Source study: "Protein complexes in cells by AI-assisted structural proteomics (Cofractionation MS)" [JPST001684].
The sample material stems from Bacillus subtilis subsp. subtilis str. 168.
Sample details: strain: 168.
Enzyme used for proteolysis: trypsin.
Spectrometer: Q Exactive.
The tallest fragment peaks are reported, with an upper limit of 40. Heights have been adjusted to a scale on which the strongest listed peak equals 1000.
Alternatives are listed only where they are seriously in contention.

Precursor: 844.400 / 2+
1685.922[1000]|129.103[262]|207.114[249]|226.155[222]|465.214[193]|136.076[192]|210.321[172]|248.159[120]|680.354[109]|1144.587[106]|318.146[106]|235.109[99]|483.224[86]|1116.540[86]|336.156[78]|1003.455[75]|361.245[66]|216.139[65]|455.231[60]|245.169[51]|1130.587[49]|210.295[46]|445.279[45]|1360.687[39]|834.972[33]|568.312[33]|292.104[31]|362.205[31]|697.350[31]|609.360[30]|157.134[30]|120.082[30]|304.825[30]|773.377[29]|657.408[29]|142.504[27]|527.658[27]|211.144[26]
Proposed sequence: KVGSYYM(ox)YTTETTK [60%]
Interpreted peaks: 129.10: y1-H2O | 136.08: imm. Y | 248.16: y2 | 680.35: y6 | 211.14: b2-NH3